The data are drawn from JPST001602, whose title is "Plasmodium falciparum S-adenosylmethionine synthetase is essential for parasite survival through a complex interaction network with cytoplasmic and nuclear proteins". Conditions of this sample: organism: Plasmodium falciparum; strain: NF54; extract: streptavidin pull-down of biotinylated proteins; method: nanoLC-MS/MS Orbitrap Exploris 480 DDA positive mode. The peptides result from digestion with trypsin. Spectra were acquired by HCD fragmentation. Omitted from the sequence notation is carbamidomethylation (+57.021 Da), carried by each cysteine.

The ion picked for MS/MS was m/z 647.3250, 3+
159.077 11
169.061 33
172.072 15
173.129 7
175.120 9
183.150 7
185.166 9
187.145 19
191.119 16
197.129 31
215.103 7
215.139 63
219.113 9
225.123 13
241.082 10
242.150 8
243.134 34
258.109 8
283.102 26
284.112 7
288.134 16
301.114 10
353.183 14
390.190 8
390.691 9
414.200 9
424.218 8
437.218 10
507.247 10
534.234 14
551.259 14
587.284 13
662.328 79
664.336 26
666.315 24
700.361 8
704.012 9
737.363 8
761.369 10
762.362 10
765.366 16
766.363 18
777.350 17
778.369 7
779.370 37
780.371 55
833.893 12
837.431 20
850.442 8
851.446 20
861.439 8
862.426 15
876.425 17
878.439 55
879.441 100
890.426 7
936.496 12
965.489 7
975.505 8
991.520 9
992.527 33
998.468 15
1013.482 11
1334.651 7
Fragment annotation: 424.218 y3 +NYK, 587.284 y4 +Y, 700.361 y5 +I, 837.431 y6 +H, 936.496 y7 +V, 664.336 y10(2+) +NNY, 243.134 b2 +EL, 225.123 b2-H2O, 353.183 b3-H2O, 215.139 a2
Possible sequences:
1) ELQELNNYVHIYNYK: 0.99
PTMs: none; Monoisotopic mass: 1938.9476 Da; Mass error: +2.9 ppm; Explained intensity: 18%; Cleavages seen: 7 of 14; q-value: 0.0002; Neutral mass: 1938.953 Da; Order taken from the database: E1-L2, Q3-L5, N6-Y8, N13-K15